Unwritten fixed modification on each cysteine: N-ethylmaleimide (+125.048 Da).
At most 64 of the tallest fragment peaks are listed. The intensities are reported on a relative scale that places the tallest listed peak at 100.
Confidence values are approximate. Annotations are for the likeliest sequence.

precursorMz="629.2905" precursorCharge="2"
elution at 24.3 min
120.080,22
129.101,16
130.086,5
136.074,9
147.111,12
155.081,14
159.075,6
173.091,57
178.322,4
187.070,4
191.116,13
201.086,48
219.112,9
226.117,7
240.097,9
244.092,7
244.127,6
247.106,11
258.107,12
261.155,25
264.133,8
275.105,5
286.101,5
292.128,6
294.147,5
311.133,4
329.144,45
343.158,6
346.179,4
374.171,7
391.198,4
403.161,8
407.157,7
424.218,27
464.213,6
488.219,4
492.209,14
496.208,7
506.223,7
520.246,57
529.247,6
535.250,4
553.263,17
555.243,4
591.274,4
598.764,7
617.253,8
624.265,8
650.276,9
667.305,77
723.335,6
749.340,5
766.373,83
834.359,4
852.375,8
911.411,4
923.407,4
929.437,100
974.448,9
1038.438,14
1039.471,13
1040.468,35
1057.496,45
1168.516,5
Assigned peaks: 929.437 (y7); 766.373 (y6); 667.305 (y5); 520.246 (y8-H2O^2); 173.091 (a2); 201.086 (b2); 329.144 (b3); 1057.496 (y8); 1040.468 (y8-NH3); 424.218 (y3); 261.155 (y2); 553.263 (y4); 129.101 (y1-H2O); 492.209 (b4); 1039.471 (y8-H2O); 147.111 (y1); 258.107 (int EQ); 136.074 (Imm-Y); 650.276 (y5-NH3); 240.097 (int EQ-H2O); 264.133 (int QY-CO); 407.157 (int NEY); 506.223 (int YVNE); 244.092 (int NE); 343.158 (int VNE); 244.127 (y2-NH3); 292.128 (int QY); 529.247 (y8^2); 464.213 (a4); 130.086 (y1-NH3); 1168.516 (y9-H2O); 749.340 (y6-NH3); 834.359 (b7); 391.198 (int QYV); 311.133 (b3-H2O); 535.250 (y4-H2O); 591.274 (b5); 911.411 (y7-H2O)
ID: AEQYVNEYNK
P(correct): 99%
Mods: none
Chemical formula: C55H80N14O20
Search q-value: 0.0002

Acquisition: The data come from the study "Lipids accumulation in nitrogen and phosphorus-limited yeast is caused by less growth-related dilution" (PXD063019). Species in the dataset: Yarrowia lipolytica and Rhodotorula toruloides. Proteolysis was carried out with trypsin. Spectra were acquired by HCD fragmentation.